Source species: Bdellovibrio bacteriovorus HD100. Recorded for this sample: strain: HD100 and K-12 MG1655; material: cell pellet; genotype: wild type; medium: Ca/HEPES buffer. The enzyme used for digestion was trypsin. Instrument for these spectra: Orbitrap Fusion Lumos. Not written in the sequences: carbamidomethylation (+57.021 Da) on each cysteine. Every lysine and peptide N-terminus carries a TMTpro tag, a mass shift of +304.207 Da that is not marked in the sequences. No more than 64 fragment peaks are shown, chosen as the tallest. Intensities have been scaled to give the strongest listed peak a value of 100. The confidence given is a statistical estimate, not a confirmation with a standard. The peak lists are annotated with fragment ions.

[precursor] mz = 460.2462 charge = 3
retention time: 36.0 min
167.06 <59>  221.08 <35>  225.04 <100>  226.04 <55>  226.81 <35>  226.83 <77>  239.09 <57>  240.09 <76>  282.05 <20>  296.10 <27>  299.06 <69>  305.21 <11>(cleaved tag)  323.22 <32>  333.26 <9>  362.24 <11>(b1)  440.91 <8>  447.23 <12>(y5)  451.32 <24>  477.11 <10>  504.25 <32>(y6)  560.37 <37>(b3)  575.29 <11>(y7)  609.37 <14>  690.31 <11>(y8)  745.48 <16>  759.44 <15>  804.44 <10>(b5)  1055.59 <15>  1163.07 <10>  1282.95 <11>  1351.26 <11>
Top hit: GVVEDAGGTGGR
Probability correct: 90%
Could also be: none
Modifications: only the fixed ones
Precursor error: -0.4 ppm
Matched intensity: 15%
Source protein: Penicillin-binding protein 1A (mrcA, Q6MRC8)
Organism: Bdellovibrio bacteriovorus
Order taken from the database: G8-R12